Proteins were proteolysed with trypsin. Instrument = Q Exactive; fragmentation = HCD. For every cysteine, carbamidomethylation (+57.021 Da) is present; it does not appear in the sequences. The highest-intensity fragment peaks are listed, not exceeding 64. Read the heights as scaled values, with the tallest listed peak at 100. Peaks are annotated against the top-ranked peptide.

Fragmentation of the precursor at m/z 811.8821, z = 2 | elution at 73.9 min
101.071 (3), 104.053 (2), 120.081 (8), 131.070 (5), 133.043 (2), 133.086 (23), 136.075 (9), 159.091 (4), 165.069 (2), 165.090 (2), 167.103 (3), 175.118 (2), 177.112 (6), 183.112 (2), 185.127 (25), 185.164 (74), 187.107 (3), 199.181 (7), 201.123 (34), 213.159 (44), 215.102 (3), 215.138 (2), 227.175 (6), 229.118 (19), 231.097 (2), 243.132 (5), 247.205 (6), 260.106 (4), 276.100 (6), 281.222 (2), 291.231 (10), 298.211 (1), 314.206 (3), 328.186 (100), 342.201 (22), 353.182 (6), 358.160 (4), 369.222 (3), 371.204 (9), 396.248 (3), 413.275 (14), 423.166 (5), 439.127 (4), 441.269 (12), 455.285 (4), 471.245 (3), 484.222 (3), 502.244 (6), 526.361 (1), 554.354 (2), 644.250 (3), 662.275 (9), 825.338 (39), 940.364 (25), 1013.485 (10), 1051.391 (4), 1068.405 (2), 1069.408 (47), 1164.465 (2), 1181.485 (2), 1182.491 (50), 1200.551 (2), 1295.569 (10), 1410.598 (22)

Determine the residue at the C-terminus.
Arginine [R].

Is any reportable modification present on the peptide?
Yes. Mods: a heavy SILAC label on R12.

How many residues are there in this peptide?
Residues: 12.

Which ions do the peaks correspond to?
104.053 → immonium M
133.043 → immonium C(cam)
136.075 → immonium Y
159.091 → immonium W
185.127 → y1+
185.164 → a2+
199.181 → internal IL-CO
201.123 → internal LD-CO
213.159 → b2+
215.138 → internal LE-CO
227.175 → internal IL
229.118 → internal LD
243.132 → internal LE
328.186 → b3+
342.201 → internal LDI
358.160 → internal LED
371.204 → y2+
413.275 → a4+
439.127 → internal DYC
441.269 → b4+
455.285 → internal LDIL
471.245 → internal DILE
502.244 → y3+
526.361 → a5+
554.354 → b5+
662.275 → y4+
825.338 → y5+
940.364 → y6+
1051.391 → y7-H2O+
1069.408 → y7+
1182.491 → y8+
1295.569 → y9+
1410.598 → y10+

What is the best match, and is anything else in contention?
VLDILEDYCMWR(+10.01) 99%

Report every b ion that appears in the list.
b2, b3, b4 and b5.

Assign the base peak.
What appears at m/z 328.186 is b3+, namely the first 3 residues (VLD), charge 1+.

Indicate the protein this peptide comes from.
SWI/SNF-related matrix-associated actin-dependent regulator of chromatin subfamily A member 5 (SMARCA5, O60264), residues 511 to 522.

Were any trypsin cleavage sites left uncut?
No missed sites.